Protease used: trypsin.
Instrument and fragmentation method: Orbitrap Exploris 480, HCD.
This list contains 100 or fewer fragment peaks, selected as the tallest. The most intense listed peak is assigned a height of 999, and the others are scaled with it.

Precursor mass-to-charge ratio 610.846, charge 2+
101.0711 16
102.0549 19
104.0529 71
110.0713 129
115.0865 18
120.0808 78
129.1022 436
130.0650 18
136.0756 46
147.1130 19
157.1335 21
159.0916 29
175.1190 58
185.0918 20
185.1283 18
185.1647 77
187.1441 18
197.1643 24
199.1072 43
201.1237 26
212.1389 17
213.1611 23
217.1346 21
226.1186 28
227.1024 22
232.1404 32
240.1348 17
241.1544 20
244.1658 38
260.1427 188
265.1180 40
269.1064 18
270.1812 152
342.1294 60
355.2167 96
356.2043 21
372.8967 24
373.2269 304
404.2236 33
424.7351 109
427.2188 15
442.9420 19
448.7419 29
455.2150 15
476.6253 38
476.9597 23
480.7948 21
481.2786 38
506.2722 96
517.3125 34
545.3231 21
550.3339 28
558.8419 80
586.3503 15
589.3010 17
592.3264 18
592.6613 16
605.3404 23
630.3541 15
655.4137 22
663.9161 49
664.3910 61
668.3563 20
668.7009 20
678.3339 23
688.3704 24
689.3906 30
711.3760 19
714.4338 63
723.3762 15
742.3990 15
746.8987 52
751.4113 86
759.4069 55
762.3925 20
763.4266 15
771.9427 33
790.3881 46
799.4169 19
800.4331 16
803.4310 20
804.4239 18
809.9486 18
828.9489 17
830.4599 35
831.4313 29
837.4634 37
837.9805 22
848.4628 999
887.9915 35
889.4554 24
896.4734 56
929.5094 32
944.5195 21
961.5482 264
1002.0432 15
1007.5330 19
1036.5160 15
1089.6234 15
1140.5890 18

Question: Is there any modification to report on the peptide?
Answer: No reportable modification.

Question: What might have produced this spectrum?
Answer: MKLPSFITAGR
Posterior probability: 0.99

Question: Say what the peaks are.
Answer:
104.0529,imm. M
120.0808,imm. F
175.1190,y1
185.0918,int. PS
232.1404,y2
260.1427,b2
355.2167,b3-H2O
356.2043,b3-NH3
373.2269,b3
404.2236,y4
424.7351,y8++
481.2786,y9++
517.3125,y5
545.3231,y10++
751.4113,y7
800.4331,b7-NH3
830.4599,y8-H2O
831.4313,y8-NH3
848.4628,y8
944.5195,y9-NH3
961.5482,y9